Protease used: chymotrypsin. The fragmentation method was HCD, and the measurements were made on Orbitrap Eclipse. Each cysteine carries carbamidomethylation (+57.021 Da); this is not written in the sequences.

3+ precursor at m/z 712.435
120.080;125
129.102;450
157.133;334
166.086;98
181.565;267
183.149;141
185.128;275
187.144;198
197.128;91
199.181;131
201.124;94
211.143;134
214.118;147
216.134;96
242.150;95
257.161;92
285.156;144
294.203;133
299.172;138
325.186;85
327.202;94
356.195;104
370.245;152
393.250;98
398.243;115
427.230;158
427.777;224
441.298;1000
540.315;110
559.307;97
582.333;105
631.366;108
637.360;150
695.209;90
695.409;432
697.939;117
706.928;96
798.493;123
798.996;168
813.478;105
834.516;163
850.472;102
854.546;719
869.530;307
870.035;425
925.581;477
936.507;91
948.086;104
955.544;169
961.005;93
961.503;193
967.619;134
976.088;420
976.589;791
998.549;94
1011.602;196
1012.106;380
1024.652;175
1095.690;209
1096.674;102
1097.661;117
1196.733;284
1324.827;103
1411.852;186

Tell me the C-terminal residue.
Leucine or isoleucine (L/I).

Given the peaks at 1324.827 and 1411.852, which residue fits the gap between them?
With a residue mass of 87.032, serine (S) matches the gap of 87.025.

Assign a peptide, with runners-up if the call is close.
{"LAGGVAAAISKTAVAPIERVKL": "very strong, 99%"}

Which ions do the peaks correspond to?
ion	m/z
y7	854.546
y7^2	427.777
y8	925.581
y9	1024.652
y10	1095.690
y11	1196.733
y12	1324.827
y13	1411.852
y15^2	798.493
y17^2	869.530
y20^2	976.088
y21^2	1011.602
b2	185.128
b3	242.150
b4	299.172
b5	398.243
b7	540.315
y6-18^2	370.245
a2	157.133
int(GGV)	214.118
int(AGGV)	285.156
int(AAAI)	327.202
y15^2 M+1	798.996
y17^2 M+1	870.035
y20^2 M+1	976.589
y21^2 M+1	1012.106

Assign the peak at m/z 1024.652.
The signal at m/z 1024.652 corresponds to y9, namely the last 9 residues (VAPIERVKL), charge 1+.

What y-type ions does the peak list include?
y7, y8, y9, y10, y11, y12, y13, y15, y17, y20 and y21.